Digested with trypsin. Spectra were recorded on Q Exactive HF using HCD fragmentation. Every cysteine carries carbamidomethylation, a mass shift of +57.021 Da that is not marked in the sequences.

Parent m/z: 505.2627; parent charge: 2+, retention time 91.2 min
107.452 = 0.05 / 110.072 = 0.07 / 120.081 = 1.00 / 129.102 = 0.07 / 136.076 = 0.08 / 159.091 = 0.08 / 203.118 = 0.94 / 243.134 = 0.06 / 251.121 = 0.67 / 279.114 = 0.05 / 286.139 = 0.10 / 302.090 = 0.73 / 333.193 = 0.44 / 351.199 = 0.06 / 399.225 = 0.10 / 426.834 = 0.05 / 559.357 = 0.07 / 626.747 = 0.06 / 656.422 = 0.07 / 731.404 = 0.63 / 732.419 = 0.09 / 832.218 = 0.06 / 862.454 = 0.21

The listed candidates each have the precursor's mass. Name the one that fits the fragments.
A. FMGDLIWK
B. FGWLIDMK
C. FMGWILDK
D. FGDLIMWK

A, sequence FMGDLIWK.

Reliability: secure, 99%
Peak annotations:
Imm-F	120.08
y1-H2O	129.10
Imm-W	159.09
a2	251.12
b2	279.11
internal-GDL	286.14
y2	333.19
internal-GDLI	399.23
y4	559.36
y6	731.40
y7	862.45